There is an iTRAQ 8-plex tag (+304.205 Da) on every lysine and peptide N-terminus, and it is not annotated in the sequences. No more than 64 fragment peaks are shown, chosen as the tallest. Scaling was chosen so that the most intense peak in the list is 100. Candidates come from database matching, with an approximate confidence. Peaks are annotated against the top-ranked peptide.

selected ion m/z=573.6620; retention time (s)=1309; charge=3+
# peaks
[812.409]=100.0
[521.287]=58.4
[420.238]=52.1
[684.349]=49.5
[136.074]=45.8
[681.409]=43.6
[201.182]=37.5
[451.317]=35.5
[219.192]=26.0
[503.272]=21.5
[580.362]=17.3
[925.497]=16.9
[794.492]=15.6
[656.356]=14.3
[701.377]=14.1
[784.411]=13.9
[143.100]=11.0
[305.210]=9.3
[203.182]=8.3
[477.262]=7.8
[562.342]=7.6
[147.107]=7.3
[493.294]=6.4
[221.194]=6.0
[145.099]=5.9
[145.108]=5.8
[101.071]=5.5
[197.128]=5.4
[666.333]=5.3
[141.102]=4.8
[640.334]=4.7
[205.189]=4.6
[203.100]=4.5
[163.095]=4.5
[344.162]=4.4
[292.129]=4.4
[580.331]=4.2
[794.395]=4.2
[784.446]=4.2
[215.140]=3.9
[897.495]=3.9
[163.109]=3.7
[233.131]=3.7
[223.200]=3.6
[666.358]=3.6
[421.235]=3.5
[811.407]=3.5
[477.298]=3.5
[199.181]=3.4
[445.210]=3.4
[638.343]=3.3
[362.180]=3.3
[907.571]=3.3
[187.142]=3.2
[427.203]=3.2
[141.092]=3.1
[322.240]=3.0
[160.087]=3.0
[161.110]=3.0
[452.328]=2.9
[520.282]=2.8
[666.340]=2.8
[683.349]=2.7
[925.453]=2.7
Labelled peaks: y1 +K at 451.317; y2 +E at 580.362; y3 +T at 681.409; y4 +I at 794.492; y5 +I at 907.571; b1 +D at 420.238; b2 +T at 521.287; b3 +Y at 684.349; b4 +Q at 812.409; b5 +I at 925.497; y2-H2O at 562.342; b2-H2O at 503.272; b3-H2O at 666.340; b4-H2O at 794.395; a2 at 493.294; a3 at 656.356; a4 at 784.411; a5 at 897.495; internal-IT-H2O at 197.128; internal-IT at 215.140; internal-YQ at 292.129; Q immonium at 101.071; Y immonium at 136.074; whole tag at 305.210
Possible identities:
  DTYQIITEK	99%
PTMs: only the fixed ones
Molecular formula: C63[13C]14H127N17[15N]2O24
Theoretical neutral mass: 1717.9712 Da
Protein's organism: Thermococcus eurythermalis
Residues the ladder does not order: none

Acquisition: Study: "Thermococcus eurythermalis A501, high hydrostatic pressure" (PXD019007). Source species: Thermococcus eurythermalis. The sample: strain: A501; material: cells; medium: Thermococcales rich medium; genome: CP008887-CP008888. The enzyme used for digestion was trypsin. Instrument | TripleTOF 5600.